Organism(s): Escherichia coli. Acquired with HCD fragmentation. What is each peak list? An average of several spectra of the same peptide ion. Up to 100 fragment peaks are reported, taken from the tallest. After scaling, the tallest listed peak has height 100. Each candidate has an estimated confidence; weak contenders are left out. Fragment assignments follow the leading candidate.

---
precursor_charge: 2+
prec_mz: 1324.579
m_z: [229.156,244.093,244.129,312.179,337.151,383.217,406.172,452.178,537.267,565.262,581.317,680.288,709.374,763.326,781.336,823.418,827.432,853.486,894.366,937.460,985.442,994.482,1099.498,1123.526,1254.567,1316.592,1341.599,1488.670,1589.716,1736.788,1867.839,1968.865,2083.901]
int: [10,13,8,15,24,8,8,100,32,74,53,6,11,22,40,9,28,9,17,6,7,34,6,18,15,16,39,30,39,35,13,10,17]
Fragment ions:
| m/z | ion |
|---|---|
| 312.179 | y2 +HR |
| 383.217 | y3 +A |
| 581.317 | y5 +PT |
| 709.374 | y6 +Q |
| 823.418 | y7 +N |
| 937.460 | y8 +N |
| 994.482 | y9 +G |
| 1123.526 | y10 +E |
| 1254.567 | y11 +M |
| 1341.599 | y12 +S |
| 1488.670 | y13 +F |
| 1589.716 | y14 +T |
| 1736.788 | y15 +F |
| 1867.839 | y16 +M |
| 1968.865 | y17 +T |
| 2083.901 | y18 +D |
| 337.151 | b3 +Q(-17.03)PQ |
| 452.178 | b4 +D |
| 565.262 | b5 +I |
| 680.288 | b6 +D |
| 781.336 | b7 +T |
| 763.326 | b7-H2O |
| 894.366 | b8-H2O |
| 537.267 | a5 |
| 244.093 | internal QD |
Putative peptide: Q(-17.03)PQDIDTMFTFSMEGNNQPTAHR [0.99]
Mods: cyclisation to pyroglutamate on Q1
Monoisotopic mass: 2647.1431 Da
Share of listed intensity explained: 88%
Cleavages seen: 18 of 22
From protein: NADH-quinone oxidoreductase subunit G (nuoG, P33602)
Location: 726-748